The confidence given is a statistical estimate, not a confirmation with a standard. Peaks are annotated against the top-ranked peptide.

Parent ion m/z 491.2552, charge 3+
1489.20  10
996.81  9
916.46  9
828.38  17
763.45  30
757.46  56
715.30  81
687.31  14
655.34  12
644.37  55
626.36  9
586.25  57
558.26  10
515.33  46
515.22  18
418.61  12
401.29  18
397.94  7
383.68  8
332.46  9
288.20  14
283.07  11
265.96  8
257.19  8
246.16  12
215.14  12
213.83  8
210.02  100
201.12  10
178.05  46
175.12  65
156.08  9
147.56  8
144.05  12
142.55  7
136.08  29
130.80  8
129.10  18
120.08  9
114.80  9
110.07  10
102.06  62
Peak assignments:
ion	m/z
y1 +R	175.12
y2 +I	288.20
y3 +L	401.29
y4 +N	515.33
y5 +E	644.37
y6 +L	757.46
b4	515.22
b5 +A	586.25
b6 +E	715.30
b7 +L	828.38
y5-18	626.36
a1	102.06
a5	558.26
a6	687.31
Likeliest peptide: ERDNAELENLIR, probability 0.99
Molecular formula: C60H102N20O23
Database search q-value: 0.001
Cleavage: one end was not made by the enzyme
Residues the ladder does not order: E1-N4

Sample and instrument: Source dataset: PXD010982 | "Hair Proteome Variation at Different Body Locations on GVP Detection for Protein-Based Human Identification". The sample was obtained from Homo sapiens. Experimental condition: material: hair. Proteins were proteolysed with trypsin. MS/MS on Q Exactive, fragmentation by HCD.